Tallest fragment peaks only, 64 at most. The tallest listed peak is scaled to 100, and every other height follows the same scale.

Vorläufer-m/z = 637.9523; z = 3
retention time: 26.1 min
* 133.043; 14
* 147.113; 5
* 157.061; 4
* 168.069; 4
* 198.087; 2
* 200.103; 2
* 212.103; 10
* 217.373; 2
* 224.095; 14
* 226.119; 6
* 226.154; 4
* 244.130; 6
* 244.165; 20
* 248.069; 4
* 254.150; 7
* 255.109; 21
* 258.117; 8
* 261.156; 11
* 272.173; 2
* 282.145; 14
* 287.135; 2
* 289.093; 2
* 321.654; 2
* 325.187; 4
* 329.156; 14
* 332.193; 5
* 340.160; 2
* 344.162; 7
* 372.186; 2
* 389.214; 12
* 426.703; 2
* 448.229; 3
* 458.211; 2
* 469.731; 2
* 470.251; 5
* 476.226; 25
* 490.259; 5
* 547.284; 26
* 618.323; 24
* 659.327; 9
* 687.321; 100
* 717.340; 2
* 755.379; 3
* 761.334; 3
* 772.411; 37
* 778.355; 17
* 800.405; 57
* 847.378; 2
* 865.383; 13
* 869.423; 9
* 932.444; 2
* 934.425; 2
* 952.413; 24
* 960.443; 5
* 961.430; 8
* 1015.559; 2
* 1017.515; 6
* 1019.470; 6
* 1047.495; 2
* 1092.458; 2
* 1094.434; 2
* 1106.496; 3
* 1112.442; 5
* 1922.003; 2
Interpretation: (+57.02)-DRFPNLC(+57.02)SSC(+57.02)AGTGANK
ID confidence: likely, 75%
Precursor neutral mass: 1910.835 Da
What each peak is:
133.043  immonium C(cam)
147.113  y1
212.103  internal PN
244.130  y2-NH3
248.069  internal C(+57.02)S
261.156  y2
287.135  internal AGTG
325.187  internal PNL
329.156  b2
332.193  y3
344.162  b5^2+
372.186  y4-NH3
389.214  y4
448.229  a3
458.211  b3-H2O
476.226  b3
490.259  y5
547.284  y6
618.323  y7
659.327  a5
687.321  b5
761.334  y8-NH3
772.411  a6
778.355  y8
800.405  b6
847.378  y9-H2O
865.383  y9
932.444  a7
952.413  y10
960.443  b7
1094.434  y11-H2O
1112.442  y11

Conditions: Organism(s): Mus musculus. The study asks whether intra-articular senolytic treatment (UBX0101, a p53/MDM2 interaction inhibitor) changes oxidative post-translational modifications (advanced glycation and lipoxidation end products) and protein abundance in knee joint cartilage of young and aged mice with surgically induced osteoarthritis. Young (10 week) and aged (19 month) male mice received anterior cruciate ligament transection and then vehicle or UBX0101 injections, and cartilage proteins were analysed by label-free proteomics. Sample details: strain: C57BL/6; material: knee joint cartilage; health: osteoarthritis (anterior cruciate ligament transection). The digesting enzyme was trypsin. Recorded on Q Exactive HF.